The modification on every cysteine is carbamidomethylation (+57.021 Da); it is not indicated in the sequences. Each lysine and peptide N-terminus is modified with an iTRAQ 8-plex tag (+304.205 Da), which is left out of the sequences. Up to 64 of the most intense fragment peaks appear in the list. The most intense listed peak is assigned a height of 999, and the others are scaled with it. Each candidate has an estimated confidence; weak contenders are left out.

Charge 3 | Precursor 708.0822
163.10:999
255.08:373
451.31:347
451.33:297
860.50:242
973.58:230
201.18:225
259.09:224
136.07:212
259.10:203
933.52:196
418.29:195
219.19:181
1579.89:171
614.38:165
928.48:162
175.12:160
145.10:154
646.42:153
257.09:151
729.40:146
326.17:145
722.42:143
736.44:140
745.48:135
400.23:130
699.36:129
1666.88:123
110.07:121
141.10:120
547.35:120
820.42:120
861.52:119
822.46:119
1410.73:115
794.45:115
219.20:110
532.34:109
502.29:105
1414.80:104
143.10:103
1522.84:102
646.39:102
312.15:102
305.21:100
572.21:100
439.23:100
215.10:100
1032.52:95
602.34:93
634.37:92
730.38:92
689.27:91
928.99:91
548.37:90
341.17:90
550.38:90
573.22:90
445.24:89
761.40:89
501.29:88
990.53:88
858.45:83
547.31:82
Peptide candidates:
* IEVVDLVSGGLGEVK (confidence 0.99)
Molecular formula: C81[13C]14H164N22[15N]2O29
Theoretical neutral mass: 2121.2506 Da
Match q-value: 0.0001
Precursor neutral mass: 2121.225 Da
Residues the ladder does not order: V7-L11, G12-E13
Annotated peaks: 451.31 = y1, 860.50 = b5, 973.58 = b6, 418.29 = b1, 646.42 = b3, 736.44 = y4, 745.48 = b4, 547.35 = b2, 305.21 = cleaved tag, 550.38 = y2

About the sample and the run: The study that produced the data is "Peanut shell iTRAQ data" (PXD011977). The sample derives from Arachis hypogaea. Experimental condition: run type: fraction series; material: shell; extract: high-pH reversed-phase peptide fraction; itraq channels: mixed treatment conditions. Digested with trypsin. Mass spectrometer: TripleTOF 5600.